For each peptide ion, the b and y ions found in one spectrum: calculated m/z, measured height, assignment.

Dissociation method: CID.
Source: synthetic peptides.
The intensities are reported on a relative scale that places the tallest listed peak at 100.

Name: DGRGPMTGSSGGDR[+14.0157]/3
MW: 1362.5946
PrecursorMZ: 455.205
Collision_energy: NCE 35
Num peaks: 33
173.056 2 b2
189.135 4 y1
209.606 1 y4++
242.119 2 b5++
253.122 8 y5++
296.638 10 y6++
304.162 3 y2
307.639 16 b6++
325.149 2 y7++
329.157 2 b3
358.163 27 b7++
361.183 27 y3
375.672 16 y8++
386.178 4 b4
386.674 22 b8++
418.204 100 y4
430.190 50 b9++
441.193 3 y9++
473.706 47 b10++
489.719 1 y10++
502.217 22 b11++
505.237 44 y5
518.230 2 y11++
530.727 5 b12++
588.241 4 b13++
592.269 18 y6
596.280 2 y12++
614.271 18 b6
649.290 15 y7
715.319 14 b7
750.338 3 y8
772.341 8 b8
859.373 6 b9

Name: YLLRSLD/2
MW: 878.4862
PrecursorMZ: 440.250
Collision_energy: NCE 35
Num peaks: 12
134.045 3 y1
277.155 34 b2
334.161 1 y3
358.719 1 y6++
373.732 11 b6++
390.239 4 b3
490.262 11 y4
546.340 5 b4
603.346 100 y5
633.372 3 b5
716.430 5 y6
746.456 15 b6

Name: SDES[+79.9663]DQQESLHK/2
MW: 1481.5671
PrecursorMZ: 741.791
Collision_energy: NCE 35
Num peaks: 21
284.172 25 y2
332.109 10 b3
397.256 27 y3
484.288 100 y4
492.741 10 y8++
499.107 24 b4
576.240 64 y9++
613.330 92 y5
614.134 58 b5
640.761 88 y10++
698.275 61 y11++
741.389 3 y6
869.448 80 y7
870.251 64 b7
984.474 59 y8
999.294 10 b8
1086.326 1 b9
1151.473 28 y9
1199.410 1 b10
1280.516 2 y10
1336.469 29 b11

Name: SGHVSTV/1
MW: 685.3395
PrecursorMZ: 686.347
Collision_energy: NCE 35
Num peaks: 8
282.120 50 b3
306.166 2 y3
381.188 100 b4
405.234 2 y4
468.220 59 b5
542.293 44 y5
569.268 87 b6
599.315 1 y6

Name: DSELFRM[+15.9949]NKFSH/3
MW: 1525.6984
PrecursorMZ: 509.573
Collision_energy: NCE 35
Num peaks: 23
156.077 7 y1
203.066 10 b2
243.109 5 y2
316.661 2 y5++
332.109 13 b3
374.685 1 b6++
390.177 10 y3
445.193 6 b4
448.203 2 b7++
468.229 20 y7++
518.272 3 y4
541.764 42 y8++
569.271 2 b9++
592.261 2 b5
598.306 91 y9++
632.315 6 y5
642.806 5 b10++
662.827 100 y10++
686.322 15 b11++
706.343 9 y11++
748.362 2 b6
779.350 2 y6
1009.441 1 b8

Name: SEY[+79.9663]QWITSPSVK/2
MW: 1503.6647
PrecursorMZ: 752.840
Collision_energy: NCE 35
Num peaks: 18
246.181 1 y2
333.213 2 y3
430.266 33 y4
460.112 13 b3
517.298 46 y5
588.170 20 b4
618.346 100 y6
644.802 8 y10++
709.324 4 y11++
731.430 52 y7
774.249 29 b5
887.333 45 b6
917.509 38 y8
988.381 19 b7
1045.568 13 y9
1075.413 19 b8
1288.597 13 y10
1358.566 5 b11

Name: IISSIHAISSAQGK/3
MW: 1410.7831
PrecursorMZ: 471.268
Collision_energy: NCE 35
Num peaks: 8
227.175 14 b2
418.255 2 b8++
449.741 2 y9++
461.771 4 b9++
549.799 2 y11++
577.294 4 y6
593.315 100 y12++
649.857 14 y13++

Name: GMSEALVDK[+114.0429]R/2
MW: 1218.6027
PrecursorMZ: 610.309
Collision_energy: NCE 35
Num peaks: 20
189.069 2 b2
276.101 3 b3
372.722 1 y5++
405.144 3 b4
408.240 3 y6++
417.257 100 y2
472.762 5 y7++
476.181 10 b5
516.278 43 y8++
532.284 81 y3
581.798 20 y9++
589.265 25 b6
631.352 84 y4
688.333 30 b7
744.436 56 y5
803.360 37 b8
815.473 35 y6
944.516 6 y7
1031.548 9 y8
1045.498 8 b9